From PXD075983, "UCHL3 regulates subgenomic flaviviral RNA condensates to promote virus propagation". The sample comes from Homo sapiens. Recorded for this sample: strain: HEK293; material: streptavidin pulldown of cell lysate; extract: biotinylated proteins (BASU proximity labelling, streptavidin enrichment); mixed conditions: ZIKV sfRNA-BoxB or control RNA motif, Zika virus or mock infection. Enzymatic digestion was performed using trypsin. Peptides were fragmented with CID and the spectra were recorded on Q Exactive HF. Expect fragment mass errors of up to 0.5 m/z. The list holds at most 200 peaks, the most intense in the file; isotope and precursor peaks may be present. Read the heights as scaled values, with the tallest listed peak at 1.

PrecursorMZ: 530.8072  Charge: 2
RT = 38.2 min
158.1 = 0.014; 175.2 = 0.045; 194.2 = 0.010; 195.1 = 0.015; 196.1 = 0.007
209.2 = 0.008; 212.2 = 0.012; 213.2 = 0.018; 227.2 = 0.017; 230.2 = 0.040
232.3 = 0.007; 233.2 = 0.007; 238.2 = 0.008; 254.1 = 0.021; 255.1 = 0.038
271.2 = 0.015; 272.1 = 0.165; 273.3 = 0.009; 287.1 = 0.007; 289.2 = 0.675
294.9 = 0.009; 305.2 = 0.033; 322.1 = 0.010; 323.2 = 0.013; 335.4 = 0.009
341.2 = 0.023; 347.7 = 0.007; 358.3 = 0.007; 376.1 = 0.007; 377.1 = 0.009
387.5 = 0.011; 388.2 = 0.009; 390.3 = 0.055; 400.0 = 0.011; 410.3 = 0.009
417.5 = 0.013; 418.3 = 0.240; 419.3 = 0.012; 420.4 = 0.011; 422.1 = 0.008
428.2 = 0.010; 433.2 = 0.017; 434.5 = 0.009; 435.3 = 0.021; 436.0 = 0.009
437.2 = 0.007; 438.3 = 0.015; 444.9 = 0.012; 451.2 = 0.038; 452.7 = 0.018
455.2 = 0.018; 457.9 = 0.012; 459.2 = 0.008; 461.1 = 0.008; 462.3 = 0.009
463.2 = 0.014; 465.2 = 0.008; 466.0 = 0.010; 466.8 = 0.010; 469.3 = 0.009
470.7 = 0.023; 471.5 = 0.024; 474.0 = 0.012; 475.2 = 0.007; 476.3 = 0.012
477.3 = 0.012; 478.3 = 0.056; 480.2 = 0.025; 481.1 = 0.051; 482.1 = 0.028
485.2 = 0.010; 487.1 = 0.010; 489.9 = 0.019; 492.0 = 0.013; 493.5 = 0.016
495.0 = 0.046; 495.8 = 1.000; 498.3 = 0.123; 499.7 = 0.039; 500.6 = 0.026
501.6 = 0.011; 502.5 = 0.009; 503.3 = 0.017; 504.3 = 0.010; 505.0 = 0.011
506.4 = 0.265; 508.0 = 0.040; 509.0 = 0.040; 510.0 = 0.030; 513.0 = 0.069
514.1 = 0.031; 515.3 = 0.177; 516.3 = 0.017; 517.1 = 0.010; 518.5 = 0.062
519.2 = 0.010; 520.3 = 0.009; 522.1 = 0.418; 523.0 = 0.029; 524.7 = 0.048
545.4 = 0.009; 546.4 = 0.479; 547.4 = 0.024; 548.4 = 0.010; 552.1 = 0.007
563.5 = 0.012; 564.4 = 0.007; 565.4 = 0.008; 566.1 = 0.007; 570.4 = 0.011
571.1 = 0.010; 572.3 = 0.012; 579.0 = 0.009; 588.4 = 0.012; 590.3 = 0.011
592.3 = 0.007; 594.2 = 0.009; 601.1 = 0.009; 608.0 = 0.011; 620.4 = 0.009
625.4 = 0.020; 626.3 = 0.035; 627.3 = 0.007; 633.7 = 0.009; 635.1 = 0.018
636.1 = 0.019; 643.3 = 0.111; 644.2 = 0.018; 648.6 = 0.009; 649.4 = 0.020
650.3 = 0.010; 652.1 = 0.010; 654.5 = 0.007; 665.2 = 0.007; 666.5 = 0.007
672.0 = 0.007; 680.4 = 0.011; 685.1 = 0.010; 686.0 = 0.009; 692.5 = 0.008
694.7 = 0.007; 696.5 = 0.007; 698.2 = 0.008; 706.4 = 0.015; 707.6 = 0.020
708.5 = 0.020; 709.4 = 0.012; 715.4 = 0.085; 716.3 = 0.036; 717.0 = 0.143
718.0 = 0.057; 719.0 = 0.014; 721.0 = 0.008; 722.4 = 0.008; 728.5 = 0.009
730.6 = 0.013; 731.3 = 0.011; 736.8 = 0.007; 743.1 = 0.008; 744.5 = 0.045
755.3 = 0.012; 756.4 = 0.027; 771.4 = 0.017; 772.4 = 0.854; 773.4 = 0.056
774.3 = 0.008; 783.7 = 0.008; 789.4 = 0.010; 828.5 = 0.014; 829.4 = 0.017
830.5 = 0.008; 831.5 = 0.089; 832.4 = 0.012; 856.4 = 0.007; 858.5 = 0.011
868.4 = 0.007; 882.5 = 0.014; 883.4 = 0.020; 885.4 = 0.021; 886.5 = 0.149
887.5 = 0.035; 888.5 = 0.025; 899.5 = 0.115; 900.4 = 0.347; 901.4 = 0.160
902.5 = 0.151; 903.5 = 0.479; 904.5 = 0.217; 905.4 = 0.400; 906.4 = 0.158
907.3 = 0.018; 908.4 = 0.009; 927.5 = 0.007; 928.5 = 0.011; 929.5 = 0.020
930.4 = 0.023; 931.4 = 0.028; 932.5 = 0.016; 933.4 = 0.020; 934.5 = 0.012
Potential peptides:
1. (tmtpro)-LPQEGGR, 0.55
Precursor neutral mass: 1059.600 Da
Annotation: 175.2 [y1+]; 272.1 [y3-NH3+]; 289.2 [y3+]; 390.3 [a1+]; 418.3 [b1+]; 419.3 [b1+ isotope]; 498.3 [b2-NH3+]; 515.3 [b2+]; 516.3 [b2+ isotope]; 522.1 [precursor-H2O++]; 546.4 [y5+]; 547.4 [y5+ isotope]; 643.3 [y6+]; 644.2 [y6+ isotope]; 744.5 [a4+]; 772.4 [b4+]; 773.4 [b4+ isotope]; 886.5 [b6+]; 887.5 [b6+ isotope]